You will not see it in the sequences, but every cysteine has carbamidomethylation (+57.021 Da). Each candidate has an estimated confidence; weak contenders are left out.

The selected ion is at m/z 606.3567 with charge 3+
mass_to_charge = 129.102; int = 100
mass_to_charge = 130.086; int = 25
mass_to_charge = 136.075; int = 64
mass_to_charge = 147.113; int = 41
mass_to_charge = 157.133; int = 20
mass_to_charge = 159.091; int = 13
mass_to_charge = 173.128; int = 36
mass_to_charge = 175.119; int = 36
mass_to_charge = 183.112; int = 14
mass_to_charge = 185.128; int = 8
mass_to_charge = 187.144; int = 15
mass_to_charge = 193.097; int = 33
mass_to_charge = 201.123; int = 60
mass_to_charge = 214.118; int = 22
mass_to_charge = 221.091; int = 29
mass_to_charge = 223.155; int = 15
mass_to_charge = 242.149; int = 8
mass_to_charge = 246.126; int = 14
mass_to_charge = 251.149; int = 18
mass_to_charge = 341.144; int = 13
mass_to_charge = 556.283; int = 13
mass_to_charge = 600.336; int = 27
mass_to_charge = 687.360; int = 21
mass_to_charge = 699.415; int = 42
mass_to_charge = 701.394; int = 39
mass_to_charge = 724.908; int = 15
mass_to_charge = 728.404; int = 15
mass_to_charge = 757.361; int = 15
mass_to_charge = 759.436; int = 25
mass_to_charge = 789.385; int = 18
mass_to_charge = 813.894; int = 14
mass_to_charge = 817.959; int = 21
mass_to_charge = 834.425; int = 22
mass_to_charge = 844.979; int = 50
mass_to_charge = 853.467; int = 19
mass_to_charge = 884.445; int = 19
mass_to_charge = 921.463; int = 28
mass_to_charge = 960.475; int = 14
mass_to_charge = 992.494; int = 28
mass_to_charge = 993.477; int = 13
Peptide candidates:
1. KGAILITRPELETTFK	0.60
Observed mass: 1816.048 Da
Fragment assignments:
ion	m/z
y1-H2O	129.102
y1-NH3	130.086
y1	147.113
y15²⁺	844.979

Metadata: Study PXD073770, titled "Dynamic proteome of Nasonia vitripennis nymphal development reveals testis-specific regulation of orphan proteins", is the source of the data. Sample organism: Nasonia vitripennis. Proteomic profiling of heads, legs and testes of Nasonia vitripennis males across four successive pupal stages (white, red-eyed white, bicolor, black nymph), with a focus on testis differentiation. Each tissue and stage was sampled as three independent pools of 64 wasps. The protease used was trypsin. The measurements were made on Q Exactive HF.